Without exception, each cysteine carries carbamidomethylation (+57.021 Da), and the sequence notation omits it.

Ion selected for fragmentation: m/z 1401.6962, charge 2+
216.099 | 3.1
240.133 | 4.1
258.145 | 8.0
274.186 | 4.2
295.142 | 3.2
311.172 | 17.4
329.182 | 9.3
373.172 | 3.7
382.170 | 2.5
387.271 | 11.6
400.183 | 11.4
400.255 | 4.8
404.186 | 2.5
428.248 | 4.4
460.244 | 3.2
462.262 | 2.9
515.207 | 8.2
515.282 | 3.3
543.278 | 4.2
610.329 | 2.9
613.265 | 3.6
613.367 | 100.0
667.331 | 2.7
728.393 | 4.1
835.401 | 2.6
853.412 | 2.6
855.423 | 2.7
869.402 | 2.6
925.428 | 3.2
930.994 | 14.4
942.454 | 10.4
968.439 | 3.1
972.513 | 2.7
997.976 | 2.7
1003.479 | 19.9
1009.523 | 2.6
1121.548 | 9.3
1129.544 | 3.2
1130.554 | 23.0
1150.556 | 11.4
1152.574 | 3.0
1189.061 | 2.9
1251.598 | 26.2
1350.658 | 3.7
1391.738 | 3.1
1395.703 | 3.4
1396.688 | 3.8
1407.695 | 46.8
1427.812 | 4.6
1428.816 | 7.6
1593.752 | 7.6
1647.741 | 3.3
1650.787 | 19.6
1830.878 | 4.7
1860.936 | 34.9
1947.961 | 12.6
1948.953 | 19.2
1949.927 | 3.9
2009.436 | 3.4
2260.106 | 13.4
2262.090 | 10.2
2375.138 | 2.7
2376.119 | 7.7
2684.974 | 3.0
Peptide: GISAVDPSQSPLGWGVTFGW(+31.99)DPELVR
How sure: good
Not ruled out: none in contention
Theoretical neutral mass: 2801.3661 Da | Precursor mass error: +4.2 ppm | Matched intensity: 79% | Order taken from the database: G1-S3, P7-Q9, P11-L12, G19-W20, P22-E23, V25-R26
Assigned peaks:
216.099 int. SQ
240.133 b3-H2O
258.145 b3
274.186 y2
311.172 b4-H2O
329.182 b4
373.172 int. SAVD
387.271 y3
400.183 int. PSQS
400.255 a5
428.248 b5
515.282 a6
543.278 b6
613.367 y5
728.393 y6
855.423 b9
925.428 b10-NH3
942.454 b10
1003.479 y8
1121.548 y20-H2O²⁺
1130.554 y20²⁺
1150.556 y9
1152.574 b12
1251.598 y10
1350.658 y11
1395.703 b14
1407.695 y12
1593.752 y13
1650.787 y14
1860.936 y16
1947.961 y17
1948.953 y17 13C
2260.106 y20
2375.138 y21

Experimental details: Material from Nematostella vectensis was analysed. The peptides result from digestion with trypsin. How were the spectra acquired? On Q Exactive, using HCD.